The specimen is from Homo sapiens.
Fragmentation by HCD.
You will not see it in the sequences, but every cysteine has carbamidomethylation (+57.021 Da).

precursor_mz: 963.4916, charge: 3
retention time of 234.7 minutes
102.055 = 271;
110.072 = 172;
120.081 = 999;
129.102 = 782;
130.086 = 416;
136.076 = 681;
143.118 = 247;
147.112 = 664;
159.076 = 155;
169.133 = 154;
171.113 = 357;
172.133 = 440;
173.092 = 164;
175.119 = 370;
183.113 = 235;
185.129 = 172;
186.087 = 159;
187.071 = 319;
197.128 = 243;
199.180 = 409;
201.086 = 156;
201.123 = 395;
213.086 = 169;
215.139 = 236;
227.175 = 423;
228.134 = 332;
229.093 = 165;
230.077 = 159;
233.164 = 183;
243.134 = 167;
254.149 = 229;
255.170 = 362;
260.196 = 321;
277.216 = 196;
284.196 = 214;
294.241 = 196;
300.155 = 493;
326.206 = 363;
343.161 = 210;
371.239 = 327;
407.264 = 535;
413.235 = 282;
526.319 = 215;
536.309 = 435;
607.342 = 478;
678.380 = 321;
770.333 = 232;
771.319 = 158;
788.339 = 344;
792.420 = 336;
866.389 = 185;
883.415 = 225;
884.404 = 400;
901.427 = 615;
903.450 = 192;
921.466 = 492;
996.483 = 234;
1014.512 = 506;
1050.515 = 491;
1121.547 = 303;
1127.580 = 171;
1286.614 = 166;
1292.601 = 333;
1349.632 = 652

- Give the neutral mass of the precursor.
  2887.453 Da, where the mass equals 3 times (m/z − 1.00728).

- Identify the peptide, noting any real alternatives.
  LNDSATEGIILIGEIGGNAEENAAEFLK
Posterior probability: 99%

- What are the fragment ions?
  102.055 -> E immonium, 120.081 -> F immonium, 129.102 -> y1-H2O, 130.086 -> y1-NH3, 143.118 -> int. GI-CO, 147.112 -> y1, 159.076 -> int. SA, 171.113 -> int. GI, 173.092 -> int. AT, 186.087 -> int. NA, 187.071 -> int. EG, 199.180 -> int. II-CO, 201.086 -> int. AE, 215.139 -> int. EI-CO, 227.175 -> int. II, 228.134 -> b2, 229.093 -> int. GGN, 230.077 -> int. ND, 243.134 -> int. EI, 260.196 -> y2, 284.196 -> int. GII, 300.155 -> int. EGI, 343.161 -> b3, 407.264 -> y3, 413.235 -> int. EGII, 536.309 -> y4, 607.342 -> y5, 678.380 -> y6, 770.333 -> b8-H2O, 771.319 -> b8-NH3, 788.339 -> b8, 792.420 -> y7, 883.415 -> b9-H2O, 884.404 -> b9-NH3, 901.427 -> b9, 903.450 -> y8-H2O, 921.466 -> y8, 1014.512 -> b10, 1050.515 -> y9, 1121.547 -> y10, 1127.580 -> b11, 1292.601 -> y12, 1349.632 -> y13

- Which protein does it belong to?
  Succinate--CoA ligase [ADP/GDP-forming] subunit alpha, mitochondrial (SUCLG1, P53597), residues 244 to 271.

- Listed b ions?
  b2, b3, b8, b9, b10 and b11.

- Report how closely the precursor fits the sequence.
  Theoretical m/z 963.4890; mass error +2.7 ppm.

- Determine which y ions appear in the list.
  y1, y2, y3, y4, y5, y6, y7, y8, y9, y10, y12 and y13.